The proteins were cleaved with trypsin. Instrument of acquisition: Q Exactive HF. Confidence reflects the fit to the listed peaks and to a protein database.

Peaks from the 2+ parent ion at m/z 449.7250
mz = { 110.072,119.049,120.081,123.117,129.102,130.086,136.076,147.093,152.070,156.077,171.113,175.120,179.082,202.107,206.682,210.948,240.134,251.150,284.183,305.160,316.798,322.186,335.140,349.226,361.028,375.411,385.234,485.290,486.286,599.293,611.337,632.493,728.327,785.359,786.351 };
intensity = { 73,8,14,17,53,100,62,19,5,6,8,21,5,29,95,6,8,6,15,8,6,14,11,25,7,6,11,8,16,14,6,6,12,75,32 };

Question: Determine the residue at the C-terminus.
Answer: Arginine, written R.

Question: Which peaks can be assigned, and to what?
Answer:
y1 +R: 175.120
y2 +F: 322.186
y4 +YN: 599.293
y5 +E: 728.327
y6 +G: 785.359
b2 +IG: 171.113
y2-NH3: 305.160
imm. F: 120.081
imm. Y: 136.076

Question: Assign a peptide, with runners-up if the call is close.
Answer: IGEYNFR, probability 99%

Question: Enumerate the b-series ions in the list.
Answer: b2.

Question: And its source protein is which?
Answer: Replication factor C small subunit (rfcS, Q8U4J3), residues 822 to 828.

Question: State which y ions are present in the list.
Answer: y1, y2, y4, y5 and y6.